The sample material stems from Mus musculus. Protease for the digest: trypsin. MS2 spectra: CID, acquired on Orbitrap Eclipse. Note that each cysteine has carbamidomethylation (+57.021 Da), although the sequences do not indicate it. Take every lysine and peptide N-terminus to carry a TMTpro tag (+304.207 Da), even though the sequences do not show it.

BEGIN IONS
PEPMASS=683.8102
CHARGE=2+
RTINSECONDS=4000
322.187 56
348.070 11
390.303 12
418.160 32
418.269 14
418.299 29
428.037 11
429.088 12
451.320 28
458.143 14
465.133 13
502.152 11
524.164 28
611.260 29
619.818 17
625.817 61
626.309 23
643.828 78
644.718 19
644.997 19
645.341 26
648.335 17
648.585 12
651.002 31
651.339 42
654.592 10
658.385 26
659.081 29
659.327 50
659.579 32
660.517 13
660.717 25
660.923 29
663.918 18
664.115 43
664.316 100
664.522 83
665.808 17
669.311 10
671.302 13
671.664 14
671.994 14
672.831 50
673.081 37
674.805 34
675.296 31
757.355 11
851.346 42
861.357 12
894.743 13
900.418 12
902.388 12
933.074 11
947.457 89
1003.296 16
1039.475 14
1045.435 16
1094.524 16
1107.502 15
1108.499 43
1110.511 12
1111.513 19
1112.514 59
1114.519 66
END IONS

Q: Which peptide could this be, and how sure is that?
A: LGNS[Phospho]CEFR
Chance of being right: 99%
Competing matches: none

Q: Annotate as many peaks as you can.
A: 322.19 y2; 611.26 y4; 418.30 b1; 1045.44 b6; 851.35 y7-H3PO4; 658.39 b4-H3PO4; 947.46 b6-H3PO4; 1094.52 b7-H3PO4; 390.30 a1; 674.81 precursor-H2O++; 675.30 precursor-NH3++

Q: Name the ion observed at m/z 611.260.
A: Assignment for m/z 611.260: y4, i.e. the last 4 residues (CEFR), charge 1+.

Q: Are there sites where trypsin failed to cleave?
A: Zero.

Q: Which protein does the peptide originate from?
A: Double-stranded RNA-specific adenosine deaminase (Adar, Q99MU3), residues 579 to 586.